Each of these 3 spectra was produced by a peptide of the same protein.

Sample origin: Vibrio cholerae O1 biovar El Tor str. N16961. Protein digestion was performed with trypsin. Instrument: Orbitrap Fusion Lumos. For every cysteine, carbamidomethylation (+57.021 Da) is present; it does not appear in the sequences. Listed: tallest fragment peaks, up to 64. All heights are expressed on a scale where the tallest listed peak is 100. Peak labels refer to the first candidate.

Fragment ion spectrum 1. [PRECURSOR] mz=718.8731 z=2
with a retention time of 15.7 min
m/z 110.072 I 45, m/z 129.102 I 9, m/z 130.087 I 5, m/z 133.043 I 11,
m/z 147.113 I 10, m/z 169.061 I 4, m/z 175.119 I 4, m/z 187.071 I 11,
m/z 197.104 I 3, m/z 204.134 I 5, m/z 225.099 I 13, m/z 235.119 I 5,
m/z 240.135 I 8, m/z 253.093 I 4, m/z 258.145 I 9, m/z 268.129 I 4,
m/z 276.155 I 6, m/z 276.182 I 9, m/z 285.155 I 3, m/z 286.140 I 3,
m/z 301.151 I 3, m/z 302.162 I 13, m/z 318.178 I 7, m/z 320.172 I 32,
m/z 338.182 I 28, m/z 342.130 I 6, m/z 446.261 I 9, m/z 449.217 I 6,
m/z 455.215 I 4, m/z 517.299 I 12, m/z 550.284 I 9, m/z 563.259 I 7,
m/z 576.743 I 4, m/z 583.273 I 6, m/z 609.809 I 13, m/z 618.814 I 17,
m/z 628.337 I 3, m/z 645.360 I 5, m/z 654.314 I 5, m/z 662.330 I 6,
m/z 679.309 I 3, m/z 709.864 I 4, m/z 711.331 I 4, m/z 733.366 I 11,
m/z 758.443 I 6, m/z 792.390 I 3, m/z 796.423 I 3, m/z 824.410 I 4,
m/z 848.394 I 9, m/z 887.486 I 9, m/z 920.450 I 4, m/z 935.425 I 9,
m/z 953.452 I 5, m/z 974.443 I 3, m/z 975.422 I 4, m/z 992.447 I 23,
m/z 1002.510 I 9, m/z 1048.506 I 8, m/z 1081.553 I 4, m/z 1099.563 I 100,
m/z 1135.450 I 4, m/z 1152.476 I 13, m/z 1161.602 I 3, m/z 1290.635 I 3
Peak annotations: y1 +K 147.113 | y2 +E 276.155 | y4 +GL 446.261 | y5 +A 517.299 | y6 +Q 645.360 | y7 +L 758.443 | y8 +E 887.486 | y9 +D 1002.510 | y10 +P 1099.563 | y10(2+) 550.284 | y11(2+) +H 618.814 | y12(2+) +S 662.330 | b3 +ISH 338.182 | b6 +PDE 679.309 | b7 +L 792.390 | b8 +Q 920.450 | b10 +AG 1048.506 | b11 +L 1161.602 | b12 +E 1290.635 | y1-H2O 129.102 | y1-NH3 130.087 | y2-H2O 258.145 | y6-NH3 628.337 | y10-H2O 1081.553 | y11-H2O(2+) 609.809 | b3-H2O 320.172 | precursor-H2O(2+) 709.864 | int. SH-CO 197.104 | int. SH 225.099 | int. HP 235.119 | int. PDE 342.130 | int. PDEL 455.215 | int. PDELQ 583.273 | int. PDELQA 654.314 | imm(H) 110.072
Top candidate: ISHPDELQAGLEK (secure)
Probable second peptide in the scan: EGVCGSDGLNMNGK, 2+, precursor 719.31. Ions: b2 187.071 | y2 204.134 | b3 286.140 | y3 318.178 | y4 449.217 | y5 563.259 | y7 733.366 | y8 848.394 | y9 935.425 | y10 992.447 | y11 1152.476

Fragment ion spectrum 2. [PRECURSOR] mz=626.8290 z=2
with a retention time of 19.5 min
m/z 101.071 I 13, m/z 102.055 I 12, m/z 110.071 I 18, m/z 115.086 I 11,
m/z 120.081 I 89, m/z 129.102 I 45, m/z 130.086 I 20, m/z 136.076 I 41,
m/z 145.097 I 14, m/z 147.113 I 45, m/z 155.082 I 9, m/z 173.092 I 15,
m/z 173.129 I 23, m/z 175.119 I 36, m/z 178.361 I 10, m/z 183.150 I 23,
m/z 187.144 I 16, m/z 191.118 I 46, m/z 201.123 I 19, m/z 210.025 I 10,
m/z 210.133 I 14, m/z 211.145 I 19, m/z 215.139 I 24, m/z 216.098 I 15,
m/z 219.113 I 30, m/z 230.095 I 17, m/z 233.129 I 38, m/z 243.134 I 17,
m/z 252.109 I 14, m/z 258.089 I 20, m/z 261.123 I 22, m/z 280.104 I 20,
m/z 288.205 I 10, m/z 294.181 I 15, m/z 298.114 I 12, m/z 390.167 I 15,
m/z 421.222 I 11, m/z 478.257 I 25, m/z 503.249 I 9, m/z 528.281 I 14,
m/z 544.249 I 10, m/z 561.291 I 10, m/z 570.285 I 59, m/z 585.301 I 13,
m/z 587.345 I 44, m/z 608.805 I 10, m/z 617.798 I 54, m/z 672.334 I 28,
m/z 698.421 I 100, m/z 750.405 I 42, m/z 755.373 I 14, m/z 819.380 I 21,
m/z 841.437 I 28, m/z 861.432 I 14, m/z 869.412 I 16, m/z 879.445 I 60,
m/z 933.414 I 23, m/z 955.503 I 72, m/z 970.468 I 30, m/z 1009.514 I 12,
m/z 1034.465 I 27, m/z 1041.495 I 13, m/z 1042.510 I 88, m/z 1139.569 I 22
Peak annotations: y1 +K 147.113 | y5 587.345 | y6 +Y 750.405 | y7 +E 879.445 | y8 +Y 1042.510 | y9 +P 1139.569 | y9(2+) 570.285 | b2 +LP 211.145 | b4 +YE 503.249 | y1-H2O 129.102 | y1-NH3 130.086 | y7-H2O 861.432 | a2 183.150 | int. PYE 390.167 | imm(E) 102.055 | imm(Y) 136.076
Top candidate: LPYEYPETIK (secure)

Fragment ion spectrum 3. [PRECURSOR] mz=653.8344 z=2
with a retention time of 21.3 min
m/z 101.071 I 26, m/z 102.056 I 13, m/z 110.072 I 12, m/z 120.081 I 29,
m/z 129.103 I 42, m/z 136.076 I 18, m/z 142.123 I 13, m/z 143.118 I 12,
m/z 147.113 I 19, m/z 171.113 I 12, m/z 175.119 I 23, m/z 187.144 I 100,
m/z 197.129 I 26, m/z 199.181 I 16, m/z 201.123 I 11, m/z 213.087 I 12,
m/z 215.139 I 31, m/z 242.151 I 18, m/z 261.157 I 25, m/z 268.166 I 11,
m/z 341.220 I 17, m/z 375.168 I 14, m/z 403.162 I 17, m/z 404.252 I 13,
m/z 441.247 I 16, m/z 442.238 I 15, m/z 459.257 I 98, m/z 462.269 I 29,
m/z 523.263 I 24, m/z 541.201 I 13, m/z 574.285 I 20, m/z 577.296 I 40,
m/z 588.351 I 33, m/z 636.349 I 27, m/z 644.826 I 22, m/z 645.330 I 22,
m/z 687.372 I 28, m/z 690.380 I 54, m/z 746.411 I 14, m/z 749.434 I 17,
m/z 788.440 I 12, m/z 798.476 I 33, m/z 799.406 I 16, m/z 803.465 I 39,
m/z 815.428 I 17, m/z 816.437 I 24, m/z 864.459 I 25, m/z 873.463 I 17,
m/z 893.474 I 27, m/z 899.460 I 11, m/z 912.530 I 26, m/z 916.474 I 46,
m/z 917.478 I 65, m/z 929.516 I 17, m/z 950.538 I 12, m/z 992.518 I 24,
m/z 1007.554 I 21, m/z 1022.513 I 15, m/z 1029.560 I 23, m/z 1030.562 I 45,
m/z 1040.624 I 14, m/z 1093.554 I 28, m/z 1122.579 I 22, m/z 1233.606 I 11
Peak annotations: y1 +R 175.119 | y4 +YQG 523.263 | y5 +I 636.349 | y6 +I 749.434 | y7 +D 864.459 | y8 +Q 992.518 | b4-NH3 541.201 | a1 101.071 | precursor-H2O(2+) 644.826 | imm(Y) 136.076 | precursor-H2O(2+) iso1 645.330
Top candidate: QWQDIIYQGR (probable)
Probable second peptide in the scan: KGLAQSTTEILQLDPTNK, 3+, precursor 653.02. Ions: y1 147.113 | y2 261.157 | y4 459.257 | y5 574.285 | y6 687.372 | y7 815.428 | b9 916.474 | b10 1029.560

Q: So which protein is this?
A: Acetolactate synthase (VC_2483, Q9KP90).

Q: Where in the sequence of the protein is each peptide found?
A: LPYEYPETIK (173-182), QWQDIIYQGR (484-493), ISHPDELQAGLEK (519-531).

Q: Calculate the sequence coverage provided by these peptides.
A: 33 of the 573 residues, or 6%.